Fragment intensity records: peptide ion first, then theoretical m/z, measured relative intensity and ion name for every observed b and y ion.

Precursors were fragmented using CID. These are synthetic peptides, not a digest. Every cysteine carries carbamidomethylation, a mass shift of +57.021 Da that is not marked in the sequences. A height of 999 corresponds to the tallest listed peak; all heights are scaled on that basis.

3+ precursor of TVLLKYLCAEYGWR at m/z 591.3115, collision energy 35
786.406|999 y12 2+
729.864|116 y11 2+
201.123|74 b2
581.283|64 y4
673.322|48 y10 2+
418.220|44 y3
471.200|36 y7 2+
710.326|34 y5
781.363|33 y6
314.207|26 b3
831.534|24 b7
677.857|23 b11 2+
427.292|14 b4
361.198|14 y2
496.286|12 b8 2+
991.565|12 b8
531.804|11 b9 2+
555.386|10 b5
718.450|7 b6
941.393|7 y7
706.368|7 b12 2+
609.274|7 y9 2+
391.185|6 y6 2+
291.145|6 y4 2+
1191.644|5 b10
527.742|5 y8 2+
355.666|5 y5 2+
1062.602|4 b9
175.119|3 y1
835.940|2 y13 2+
596.326|2 b10 2+
416.271|2 b7 2+
1217.541|1 y9
1054.477|1 y8
278.197|1 b5 2+

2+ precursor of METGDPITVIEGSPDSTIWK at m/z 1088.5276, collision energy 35
1232.616|999 y11
990.489|677 y9
1119.532|587 y10
846.436|529 y7
1432.732|525 y13
1642.869|478 y15
944.439|471 b9
1331.684|389 y12
1057.523|268 b10
744.323|242 b7
1186.566|230 b11
933.468|201 y8
1330.620|176 b13
845.371|159 b8
534.186|145 b5
821.938|135 y15 2+
958.486|108 y18 2+
634.356|76 y5
1243.588|71 b12
1843.863|58 b18
1542.699|36 b15
333.192|26 y2
1545.816|24 y14
547.324|22 y4
446.276|18 y3
1814.917|18 y17
1757.896|14 y16
362.138|12 b3
1023.007|12 y19 2+
1730.779|12 b17
666.346|11 y12 2+
1629.731|9 b16
879.451|9 y16 2+
749.383|8 y6
1915.965|8 y18
631.239|7 b6
773.412|6 y14 2+
419.159|4 b4
1427.672|3 b14
907.962|3 y17 2+
616.812|3 y11 2+
560.269|1 y10 2+

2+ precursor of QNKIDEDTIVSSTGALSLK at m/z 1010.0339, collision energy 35
962.552|999 y10
863.483|879 y9
1176.683|542 y12
946.005|464 y18 2+
1420.753|461 y14
776.451|373 y8
888.983|361 y17 2+
1291.710|344 y13
1535.780|296 y15
1075.636|283 y11
1648.864|196 y16
1057.516|192 b9
689.419|181 y7
936.981|144 b18 2+
588.372|142 y6
836.923|105 b16 2+
780.381|104 b15 2+
599.315|104 b5
880.439|99 b17 2+
944.432|87 b8
1156.584|84 b10
1672.839|82 b16
728.357|77 b6
484.288|77 b4
843.384|73 b7
460.313|65 y4
744.862|64 b14 2+
347.229|63 y3
531.350|59 y5
1243.616|58 b11
716.352|54 b13 2+
768.394|50 y15 2+
1559.755|46 b15
538.322|33 y11 2+
1431.696|30 b13
432.245|27 y9 2+
371.204|23 b3
1776.959|23 y17
1330.649|22 b12
529.262|17 b9 2+
481.779|16 y10 2+
622.312|13 b11 2+
824.936|12 y16 2+
1759.871|6 b17
1488.718|5 b14
646.359|3 y13 2+

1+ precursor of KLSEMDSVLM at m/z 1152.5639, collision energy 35
1003.513|999 b9
890.429|902 b8
704.328|266 b6
791.360|67 b7
589.301|52 b5
458.261|18 b4
1024.469|14 y9
911.385|10 y8
824.353|8 y7
695.310|7 y6
329.218|3 b3
564.270|3 y5
449.243|1 y4
362.211|1 y3

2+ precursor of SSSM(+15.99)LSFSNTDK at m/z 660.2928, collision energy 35
798.363|999 y7
564.262|813 y5
573.261|731 y10 2+
711.331|439 y6
911.447|386 y8
522.223|232 b5
477.230|182 y4
1058.446|137 b10
1058.482|137 y9
609.255|111 b6
756.323|105 b7
1173.473|101 b11
843.355|94 b8
529.745|80 y9 2+
409.139|75 b4
1145.514|72 y10
363.187|70 y3
616.777|55 y11 2+
957.398|52 b9
262.103|50 b3
262.140|50 y2
456.227|36 y8 2+
356.169|20 y6 2+
399.685|12 y7 2+

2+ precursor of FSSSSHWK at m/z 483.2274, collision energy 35
731.347|999 y6
818.379|330 y7
333.192|300 y2
644.315|296 y5
366.177|259 y6 2+
633.263|253 b6
409.693|244 y7 2+
235.108|242 b2
819.342|219 b7
557.283|202 y4
470.251|151 y3
410.175|87 b7 2+
147.113|27 y1
322.140|13 b3
322.661|13 y5 2+
317.135|7 b6 2+
496.204|7 b5
279.145|4 y4 2+

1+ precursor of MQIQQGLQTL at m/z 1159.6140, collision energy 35
1028.519|999 b9
1028.573|999 y9
927.472|878 b8
799.413|699 b7
900.515|301 y8
787.431|298 y7
659.372|265 y6
629.308|215 b5
686.329|136 b6
501.249|50 b4
373.190|28 b3
531.314|12 y5
361.208|7 y3
474.292|4 y4

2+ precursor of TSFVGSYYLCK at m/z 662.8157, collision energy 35
890.408|999 y7
568.776|461 y9 2+
989.476|316 y8
833.386|202 y6
435.224|180 b4
336.155|178 b3
583.291|142 y4
1136.544|121 y9
746.354|119 y5
420.228|112 y3
307.143|99 y2
492.245|66 b5
1018.488|58 b9
1178.519|54 b10
417.197|51 y6 2+
742.341|45 b7
905.404|42 b8
495.242|37 y8 2+
612.292|27 y10 2+
579.277|27 b6
189.087|5 b2
1223.577|4 y10

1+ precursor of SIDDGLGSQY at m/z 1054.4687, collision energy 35
873.395|999 b9
854.353|418 y8
745.336|343 b8
624.299|278 y6
658.304|206 b7
601.283|195 b6
739.326|195 y7
567.277|142 y5
454.193|76 y4
488.199|28 b5
310.140|23 y2
431.177|22 b4
397.172|21 y3
967.437|4 y9
316.150|3 b3

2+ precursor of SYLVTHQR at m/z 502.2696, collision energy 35
541.284|999 y4
377.222|758 y6 2+
640.353|748 y5
364.187|528 b3
753.437|414 y6
251.103|405 b2
440.236|293 y3
303.178|183 y2
463.255|120 b4
458.754|89 y7 2+
701.362|82 b6
320.680|78 y5 2+
271.146|55 y4 2+
829.420|52 b7
564.303|38 b5
175.119|32 y1
916.500|3 y7
415.214|1 b7 2+
351.184|1 b6 2+

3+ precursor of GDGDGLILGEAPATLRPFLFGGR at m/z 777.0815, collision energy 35
794.933|999 y15 2+
851.475|894 y16 2+
908.017|602 y17 2+
666.383|300 y12 2+
701.901|176 y13 2+
766.423|137 y14 2+
741.378|76 b8
628.294|48 b7
964.559|46 y18 2+
1050.584|35 y20 2+
998.479|29 b11
768.904|27 b16 2+
515.210|26 b6
927.442|25 b10
345.104|16 b4
798.399|14 b9
582.338|11 y10 2+
475.272|10 y8 2+
793.436|7 y7
402.126|6 b5
696.383|6 y6
531.814|3 y9 2+
1166.569|3 b13
230.077|2 b3
617.856|2 y11 2+
397.221|2 y7 2+
436.230|1 y4
1380.701|1 b15
549.314|1 y5
1021.041|1 b20 2+
1095.532|1 b12
1078.063|1 b22 2+
947.507|1 b19 2+
275.161|1 y5 2+
1234.705|1 y11
1536.802|1 b16
289.162|1 y3
1267.616|1 b14
232.140|1 y2

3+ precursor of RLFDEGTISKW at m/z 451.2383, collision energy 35
574.309|999 b10 2+
466.745|731 b8 2+
420.224|721 y3
533.308|679 y4
410.203|442 b7 2+
410.714|442 y7 2+
532.288|388 b4
205.097|332 y1
819.400|196 b7
267.158|170 y4 2+
661.330|163 b5
510.261|147 b9 2+
333.192|119 y2
317.682|111 y5 2+
718.352|92 b6
820.420|83 y7
634.356|75 y5
468.227|73 y8 2+
417.261|72 b3
346.192|59 y6 2+
359.680|59 b6 2+
598.303|43 y10 2+
331.169|43 b5 2+
270.192|38 b2
932.484|16 b8
541.761|16 y9 2+
209.134|13 b3 2+
691.377|13 y6
167.100|7 y2 2+
1019.516|6 b9